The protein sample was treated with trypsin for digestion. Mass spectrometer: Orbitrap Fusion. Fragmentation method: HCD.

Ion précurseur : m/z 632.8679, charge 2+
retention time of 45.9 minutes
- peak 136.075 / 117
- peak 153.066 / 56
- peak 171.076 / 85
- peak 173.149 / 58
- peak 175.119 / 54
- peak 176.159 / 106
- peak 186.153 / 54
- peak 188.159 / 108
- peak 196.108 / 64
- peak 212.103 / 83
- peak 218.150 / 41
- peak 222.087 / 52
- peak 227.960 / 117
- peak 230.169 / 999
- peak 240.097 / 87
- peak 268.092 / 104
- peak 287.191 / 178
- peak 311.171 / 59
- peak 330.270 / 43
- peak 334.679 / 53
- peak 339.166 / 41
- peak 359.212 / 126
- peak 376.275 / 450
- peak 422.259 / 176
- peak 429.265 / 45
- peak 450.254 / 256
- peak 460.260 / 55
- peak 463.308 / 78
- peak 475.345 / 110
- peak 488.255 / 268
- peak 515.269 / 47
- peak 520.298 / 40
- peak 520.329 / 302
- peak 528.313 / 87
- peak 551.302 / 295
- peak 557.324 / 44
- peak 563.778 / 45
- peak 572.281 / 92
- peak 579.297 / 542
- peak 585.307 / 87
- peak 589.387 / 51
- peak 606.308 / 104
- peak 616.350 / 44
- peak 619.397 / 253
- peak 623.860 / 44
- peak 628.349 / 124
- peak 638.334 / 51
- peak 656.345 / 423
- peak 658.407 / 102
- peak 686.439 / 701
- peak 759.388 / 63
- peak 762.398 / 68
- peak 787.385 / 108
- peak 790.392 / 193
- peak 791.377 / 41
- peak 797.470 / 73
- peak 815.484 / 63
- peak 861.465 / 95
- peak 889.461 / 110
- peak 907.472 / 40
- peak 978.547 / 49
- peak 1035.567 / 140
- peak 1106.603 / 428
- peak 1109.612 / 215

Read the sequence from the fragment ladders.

With a charge of 2+, the precursor at m/z 632.8679 amounts to 1263.721 Da as a neutral molecule.

y series, C-terminal residue first, counted from water plus a proton (19.018):
y1 376.275: +357.257 = K(+229.16)
y2 475.345: +99.070 = V
y3 589.387: +114.042 = N
y4 686.439: +97.052 = P
y5 815.484: +129.045 = E
y6 978.547: +163.063 = Y
Between the last y ion and the whole peptide (MH+): 286.18 = G with the terminal +229.16

b ladder, starting at 1.007 for a proton, read from the N-terminus:
b1 287.191: +286.184 = G with the terminal +229.16
b2 450.254: +163.063 = Y
b3 579.297: +129.043 = E
b5 790.392: +211.095 = perhaps N + P (order unknown)
b6 889.461: +99.069 = V
Gap from the last b ion to MH+ - H2O: 357.26 = K(+229.16)

The peptide that matches is (+229.16)-GYEPNVK(+229.16), with a calculated mass of 1263.723 Da.

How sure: near certain, 99%
Fragment annotation: 136.075 is immonium Y, 230.169 is whole tag, 287.191 is b1, 311.171 is internal PNV, 376.275 is y1, 422.259 is a2, 450.254 is b2, 475.345 is y2, 551.302 is a3, 579.297 is b3, 589.387 is y3, 623.860 is parent-H2O++, 686.439 is y4, 762.398 is a5, 790.392 is b5, 797.470 is y5-H2O, 815.484 is y5, 861.465 is a6, 889.461 is b6, 978.547 is y6